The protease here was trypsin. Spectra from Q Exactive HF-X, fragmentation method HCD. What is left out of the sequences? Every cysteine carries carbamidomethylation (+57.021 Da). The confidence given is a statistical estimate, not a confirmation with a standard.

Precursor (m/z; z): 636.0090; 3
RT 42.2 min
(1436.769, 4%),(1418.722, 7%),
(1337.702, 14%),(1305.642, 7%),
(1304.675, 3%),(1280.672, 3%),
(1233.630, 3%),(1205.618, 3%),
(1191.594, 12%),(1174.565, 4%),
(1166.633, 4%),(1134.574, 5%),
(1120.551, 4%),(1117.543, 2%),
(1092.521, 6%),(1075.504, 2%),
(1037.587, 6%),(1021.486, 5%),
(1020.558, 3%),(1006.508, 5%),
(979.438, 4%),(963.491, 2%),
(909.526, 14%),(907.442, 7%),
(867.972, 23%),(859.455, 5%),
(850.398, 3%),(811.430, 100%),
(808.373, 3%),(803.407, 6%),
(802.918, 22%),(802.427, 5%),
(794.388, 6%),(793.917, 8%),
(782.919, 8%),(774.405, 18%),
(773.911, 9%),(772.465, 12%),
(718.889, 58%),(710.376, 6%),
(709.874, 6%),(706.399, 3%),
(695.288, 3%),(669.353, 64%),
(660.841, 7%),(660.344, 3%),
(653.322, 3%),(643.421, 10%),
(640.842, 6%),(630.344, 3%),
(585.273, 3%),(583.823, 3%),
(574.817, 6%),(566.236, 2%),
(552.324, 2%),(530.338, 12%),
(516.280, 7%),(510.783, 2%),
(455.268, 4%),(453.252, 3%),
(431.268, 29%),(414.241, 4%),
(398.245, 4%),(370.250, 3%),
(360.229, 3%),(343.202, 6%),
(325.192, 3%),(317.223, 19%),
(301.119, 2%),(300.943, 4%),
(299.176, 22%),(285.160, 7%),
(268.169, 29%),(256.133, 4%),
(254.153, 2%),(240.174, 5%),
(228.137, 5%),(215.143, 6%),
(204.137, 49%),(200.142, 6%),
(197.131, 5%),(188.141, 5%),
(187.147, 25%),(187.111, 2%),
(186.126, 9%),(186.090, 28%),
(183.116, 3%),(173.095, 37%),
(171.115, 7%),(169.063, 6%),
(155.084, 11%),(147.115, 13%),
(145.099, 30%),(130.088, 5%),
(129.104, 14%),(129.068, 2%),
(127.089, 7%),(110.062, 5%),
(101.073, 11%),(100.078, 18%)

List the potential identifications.
GQVGNEQHELVNIGKAGR - very strong

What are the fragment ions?
imm Q (101.073), b2-NH3 (169.063), b2 (186.090), b3 (285.160), internal GNE (301.119), internal IGKA (370.250), b6 (585.273), b12++ (653.322), y14-H2O++ (773.911), y14-NH3++ (774.405), y14++ (782.919), b15-NH3++ (793.917), b15++ (802.427), y15-NH3++ (802.918), y15++ (811.430), b8 (850.398), b9 (979.438), b10-NH3 (1075.504), b10 (1092.521), b11-NH3 (1174.565), b11 (1191.594), b12 (1305.642), b13 (1418.722)

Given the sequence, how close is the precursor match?
We calculate m/z 636.0012, so the error is +12.3 ppm.

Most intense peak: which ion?
mz=811.430; ion=y15++; description=the last 15 residues (GNEQHELVNIGKAGR), charge 2+